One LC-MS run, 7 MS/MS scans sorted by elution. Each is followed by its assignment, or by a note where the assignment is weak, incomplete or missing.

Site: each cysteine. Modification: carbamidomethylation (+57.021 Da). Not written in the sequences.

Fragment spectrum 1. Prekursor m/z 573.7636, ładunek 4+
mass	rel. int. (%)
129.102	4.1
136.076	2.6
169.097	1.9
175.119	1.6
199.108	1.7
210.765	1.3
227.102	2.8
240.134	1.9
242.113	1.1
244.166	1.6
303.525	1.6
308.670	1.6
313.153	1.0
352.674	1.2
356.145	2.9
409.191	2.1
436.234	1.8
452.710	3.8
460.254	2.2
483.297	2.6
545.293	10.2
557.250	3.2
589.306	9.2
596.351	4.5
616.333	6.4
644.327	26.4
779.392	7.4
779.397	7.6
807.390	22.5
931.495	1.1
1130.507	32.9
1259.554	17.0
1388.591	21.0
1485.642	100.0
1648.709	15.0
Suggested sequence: [-17.0265]-QRPAHAYPEEPEAEDERER 0.99
Mods: cyclisation to pyroglutamate on the N-terminus
Theoretical neutral mass: 2291.0203 Da
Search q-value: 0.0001
Protein match: Hflx-type G domain-containing protein (CHLRE_16g665650v5, A0A2K3CTV7)
Position in protein: 70-88
Residues whose order the peaks leave open: Q1-A4, H5-A6, P11-E12, A13-E14, E16-E18
Fragment assignments: 136.076 (Y immonium); 169.097 (internal-PA); 175.119 (y1+); 199.108 (internal-PE-CO); 227.102 (internal-PE); 352.674 (y5++); 356.145 (internal-PEE); 436.234 (b4+); 452.710 (y7++); 589.306 (y4+); 616.333 (a6+); 644.327 (b6+); 779.392 (a7+); 807.390 (b7+); 1130.507 (y9+); 1259.554 (y10+); 1388.591 (y11+); 1485.642 (y12+); 1648.709 (y13+)

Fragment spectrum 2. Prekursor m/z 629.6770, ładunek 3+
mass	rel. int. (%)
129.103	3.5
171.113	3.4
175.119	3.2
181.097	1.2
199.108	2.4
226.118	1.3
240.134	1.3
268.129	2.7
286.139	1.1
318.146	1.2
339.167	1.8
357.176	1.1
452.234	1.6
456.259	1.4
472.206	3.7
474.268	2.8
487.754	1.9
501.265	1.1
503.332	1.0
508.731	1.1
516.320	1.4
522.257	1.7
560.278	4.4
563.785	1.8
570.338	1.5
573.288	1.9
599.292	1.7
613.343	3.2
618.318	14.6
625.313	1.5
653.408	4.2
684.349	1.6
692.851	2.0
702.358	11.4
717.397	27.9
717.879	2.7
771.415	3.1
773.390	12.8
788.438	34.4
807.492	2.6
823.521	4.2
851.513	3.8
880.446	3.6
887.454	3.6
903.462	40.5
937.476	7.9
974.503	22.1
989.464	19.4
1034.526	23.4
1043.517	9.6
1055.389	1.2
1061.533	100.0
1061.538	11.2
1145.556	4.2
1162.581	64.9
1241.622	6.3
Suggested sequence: KVFKPQVASEAAANEAAR 0.90
Mods: none
Theoretical neutral mass: 1886.0010 Da
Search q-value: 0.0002
Protein match: Cytosolic endo-beta-N-acetylglucosaminidase TIM barrel domain-containing protein (CHLRE_13g582250v5, A0A2K3D0F9)
Position in protein: 51-68
Residues whose order the peaks leave open: K1-K4, P5-A8, S9-E10, N14-A17
Fragment assignments: 175.119 (y1+); 503.332 (b4+); 560.278 (y5+); 684.349 (y7-H2O+); 692.851 (y14++); 702.358 (y7+); 773.390 (y8+); 989.464 (y10+)

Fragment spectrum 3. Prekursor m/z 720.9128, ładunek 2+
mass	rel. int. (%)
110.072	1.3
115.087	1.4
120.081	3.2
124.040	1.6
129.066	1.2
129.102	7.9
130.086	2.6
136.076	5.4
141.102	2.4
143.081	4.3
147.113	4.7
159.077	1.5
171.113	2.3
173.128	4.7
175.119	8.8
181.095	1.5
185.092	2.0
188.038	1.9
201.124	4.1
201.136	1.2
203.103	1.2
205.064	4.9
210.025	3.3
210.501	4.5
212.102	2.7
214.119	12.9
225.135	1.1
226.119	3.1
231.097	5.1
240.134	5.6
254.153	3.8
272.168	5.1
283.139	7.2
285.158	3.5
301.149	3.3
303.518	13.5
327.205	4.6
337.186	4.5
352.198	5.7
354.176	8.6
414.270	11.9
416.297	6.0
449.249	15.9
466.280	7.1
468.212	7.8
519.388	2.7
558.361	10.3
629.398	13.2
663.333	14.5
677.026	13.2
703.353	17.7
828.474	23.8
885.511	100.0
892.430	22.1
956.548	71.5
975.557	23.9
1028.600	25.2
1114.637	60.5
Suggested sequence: AAALSAAGGAAAGGLALK 0.90
Mods: none
Theoretical neutral mass: 1439.8096 Da
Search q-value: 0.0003
Protein match: Uncharacterized protein (CHLRE_19g751197v5, A0A2K3CNG0)
Position in protein: 579-596
Residues whose order the peaks leave open: S5-A6, G8-A11, G13-L17
Fragment assignments: 115.087 (a2+); 129.066 (internal-AG); 129.102 (y1-H2O+); 130.086 (y1-NH3+); 143.081 (b2+); 147.113 (y1+); 159.077 (internal-SA); 171.113 (internal-GL); 173.128 (internal-LS-CO); 201.124 (internal-LS); 214.119 (b3+); 327.205 (b4+); 558.361 (y6+); 629.398 (y7+); 885.511 (y11+); 956.548 (y12+); 1114.637 (y14+)

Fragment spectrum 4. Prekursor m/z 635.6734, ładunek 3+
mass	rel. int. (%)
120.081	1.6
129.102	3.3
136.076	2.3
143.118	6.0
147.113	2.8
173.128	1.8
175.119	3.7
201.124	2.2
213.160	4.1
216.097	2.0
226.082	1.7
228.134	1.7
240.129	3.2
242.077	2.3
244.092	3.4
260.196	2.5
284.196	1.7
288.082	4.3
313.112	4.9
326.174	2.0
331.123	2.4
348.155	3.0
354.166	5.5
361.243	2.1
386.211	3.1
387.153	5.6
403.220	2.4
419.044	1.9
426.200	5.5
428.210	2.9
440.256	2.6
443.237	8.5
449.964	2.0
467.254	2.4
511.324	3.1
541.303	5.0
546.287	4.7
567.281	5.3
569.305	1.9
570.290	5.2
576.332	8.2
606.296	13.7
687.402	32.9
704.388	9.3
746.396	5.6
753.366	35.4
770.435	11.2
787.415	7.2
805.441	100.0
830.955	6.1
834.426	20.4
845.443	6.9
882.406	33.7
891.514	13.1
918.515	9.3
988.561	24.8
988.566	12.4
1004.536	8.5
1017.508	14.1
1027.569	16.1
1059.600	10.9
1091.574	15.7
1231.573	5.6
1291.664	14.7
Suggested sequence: AVNESISLSGIM[+15.9949]PSDKIK 0.90
Mods: oxidation on M12
Theoretical neutral mass: 1903.9925 Da
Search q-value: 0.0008
Residues whose order the peaks leave open: A1-E4, S5-I6, S7-L8, G10-I11, P13-K16
Fragment assignments: 129.102 (y1-H2O+); 143.118 (a2+); 147.113 (y1+); 260.196 (y2+); 546.287 (y10++); 687.402 (y6+); 746.396 (y14++); 770.435 (y7-CH4SO+); 834.426 (y7+); 1004.536 (y9+); 1027.569 (y10-CH4SO+); 1091.574 (y10+); 1291.664 (y12+)

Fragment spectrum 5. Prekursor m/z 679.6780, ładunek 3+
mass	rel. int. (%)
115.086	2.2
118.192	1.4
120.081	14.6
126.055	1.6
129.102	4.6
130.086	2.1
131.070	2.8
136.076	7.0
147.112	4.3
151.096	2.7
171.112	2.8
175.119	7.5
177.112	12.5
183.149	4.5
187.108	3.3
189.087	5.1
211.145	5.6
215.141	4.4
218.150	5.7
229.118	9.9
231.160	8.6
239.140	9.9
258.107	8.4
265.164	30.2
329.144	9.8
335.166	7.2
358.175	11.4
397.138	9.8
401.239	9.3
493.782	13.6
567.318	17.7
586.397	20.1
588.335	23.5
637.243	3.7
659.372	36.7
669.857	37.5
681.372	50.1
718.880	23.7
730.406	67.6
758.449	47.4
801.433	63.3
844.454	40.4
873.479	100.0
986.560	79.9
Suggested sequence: STGEGYVQLDSVAAAADAIAK 0.90
Mods: none
Theoretical neutral mass: 2036.0062 Da
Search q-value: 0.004
Protein match: RRM domain-containing protein (CHLRE_14g628100v5, A0A2K3CYH8)
Position in protein: 63-83
Residues whose order the peaks leave open: S1-T2, G3-A13, A16-I19
Fragment assignments: 129.102 (y1-H2O+); 130.086 (y1-NH3+); 136.076 (Y immonium); 147.112 (y1+); 189.087 (b2+); 218.150 (y2+); 258.107 (internal-AAD); 329.144 (internal-AAAD); 588.335 (y6+); 659.372 (y7+); 730.406 (y8+)

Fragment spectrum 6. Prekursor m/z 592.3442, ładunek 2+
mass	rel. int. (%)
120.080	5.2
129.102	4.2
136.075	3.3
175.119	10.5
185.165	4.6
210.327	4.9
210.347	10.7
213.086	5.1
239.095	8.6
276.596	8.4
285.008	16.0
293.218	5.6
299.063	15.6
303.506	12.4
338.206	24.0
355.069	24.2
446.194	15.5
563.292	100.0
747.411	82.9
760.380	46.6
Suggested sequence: [-17.0265]-QLIVALPQYR 0.90
Mods: cyclisation to pyroglutamate on the N-terminus
Theoretical neutral mass: 1182.6761 Da
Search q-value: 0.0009
Protein match: SM/Sec1-family protein (CHLRE_11g467699v5, A0A2K3D7R4)
Position in protein: 342-351
Residues whose order the peaks leave open: Q1-I3, A5-L6, P7-Y9
Fragment assignments: 136.075 (Y immonium); 175.119 (y1+); 338.206 (b3+); 563.292 (y4+); 747.411 (y6+)

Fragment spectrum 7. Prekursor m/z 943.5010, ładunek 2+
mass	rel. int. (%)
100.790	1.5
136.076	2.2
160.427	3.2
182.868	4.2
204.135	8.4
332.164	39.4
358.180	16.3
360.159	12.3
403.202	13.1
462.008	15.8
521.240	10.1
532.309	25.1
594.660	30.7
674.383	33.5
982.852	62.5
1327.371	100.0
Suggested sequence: LAM[+15.9949]LAFVGFVM[+15.9949]AAQVTGK 0.60
Fragment assignments: 204.135 (y2+); 332.164 (b3+); 403.202 (internal-AM[+15.9949]LA); 532.309 (y5+); 674.383 (y7+)

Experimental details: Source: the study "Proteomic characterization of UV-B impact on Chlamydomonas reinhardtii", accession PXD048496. The biological material was derived from Chlamydomonas reinhardtii. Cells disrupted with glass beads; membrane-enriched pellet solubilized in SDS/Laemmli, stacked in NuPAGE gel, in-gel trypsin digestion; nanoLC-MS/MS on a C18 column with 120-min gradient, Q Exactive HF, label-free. Sample conditions: material: cells, membrane-enriched pellet; treatment: control (UV-B blocked); time: 16 h; medium: High Salt Medium. The digest was prepared with trypsin. MS/MS acquired on Q Exactive HF.